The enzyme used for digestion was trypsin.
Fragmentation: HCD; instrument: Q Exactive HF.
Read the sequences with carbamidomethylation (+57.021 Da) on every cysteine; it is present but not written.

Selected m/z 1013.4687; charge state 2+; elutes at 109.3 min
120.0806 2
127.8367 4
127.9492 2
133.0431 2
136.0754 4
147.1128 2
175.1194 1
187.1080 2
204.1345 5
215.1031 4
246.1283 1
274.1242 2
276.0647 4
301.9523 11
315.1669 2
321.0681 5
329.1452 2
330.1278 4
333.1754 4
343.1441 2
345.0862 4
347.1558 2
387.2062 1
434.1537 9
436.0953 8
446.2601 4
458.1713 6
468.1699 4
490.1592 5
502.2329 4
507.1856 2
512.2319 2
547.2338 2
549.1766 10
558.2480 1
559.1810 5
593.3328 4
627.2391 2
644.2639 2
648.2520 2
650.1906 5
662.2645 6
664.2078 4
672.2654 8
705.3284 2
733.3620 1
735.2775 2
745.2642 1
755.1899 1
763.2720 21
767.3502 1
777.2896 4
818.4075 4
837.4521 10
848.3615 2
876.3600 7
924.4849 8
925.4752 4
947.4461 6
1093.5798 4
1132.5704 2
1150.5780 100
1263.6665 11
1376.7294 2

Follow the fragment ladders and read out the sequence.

The precursor, m/z 1013.4687 with charge state 2+, has neutral mass 2024.923 Da.

The y-ion series, read from the C-terminus, with a start of 19.018 (water plus a proton):
y1 147.1128: +128.0950 = K
y2 204.1345: +57.0217 = G
y3 333.1754: +129.0409 = E
y4 446.2601: +113.0847 = L/I
y5 593.3328: +147.0727 = F
y7 837.4521: +244.1193 = a mass that would fit F + P, or L/I + M
y8 924.4849: +87.0328 = S
y10 1150.5780: +226.0931 = a mass that would fit E + P
y11 1263.6665: +113.0885 = L/I
Mass difference, last y ion to MH+: 762.26 = a gap that this step does not resolve

b fragments, read from the N-terminus, starting with one proton (1.007):
b2 215.1031: +214.0958 = a mass that would fit D + V
b3 330.1278: +115.0247 = D
b4 490.1592: +160.0314 = C(+57.02)
b5 650.1906: +160.0314 = C(+57.02)
b6 763.2720: +113.0814 = L/I
b7 876.3600: +113.0880 = L/I

From these steps alone: (214.0958 Da)DCCLL(226.0931 Da)S(244.1193 Da)FLEGK. Read L as L or I.

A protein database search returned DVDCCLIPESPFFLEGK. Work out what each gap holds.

214.0958: DV, 214.095 by calculation
226.0931: PE, 226.095 by calculation
244.1193: PF, 244.121 by calculation
Calculated mass 2024.922 Da; observed 2024.923 Da.

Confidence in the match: 99%
Peak assignments: {"120.0806": "immonium F", "133.0431": "immonium C(cam)", "147.1128": "y1+", "187.1080": "a2+", "204.1345": "y2+", "215.1031": "b2+", "246.1283": "int. CL-CO", "274.1242": "int. CL", "276.0647": "int. DC", "315.1669": "y3-H2O+", "321.0681": "int. CC", "330.1278": "b3+", "333.1754": "y3+", "387.2062": "int. CLI", "434.1537": "int. CCL", "436.0953": "int. DCC", "446.2601": "y4+", "490.1592": "b4+", "547.2338": "int. CCLI", "549.1766": "int. DCCL", "593.3328": "y5+", "650.1906": "b5+", "705.3284": "int. PESPFF", "735.2775": "a6+", "745.2642": "b6-H2O+", "763.2720": "b6+", "837.4521": "y7+", "848.3615": "a7+", "876.3600": "b7+", "924.4849": "y8+", "947.4461": "y16-NH3++", "1132.5704": "y10-H2O+", "1150.5780": "y10+", "1263.6665": "y11+", "1376.7294": "y12+"}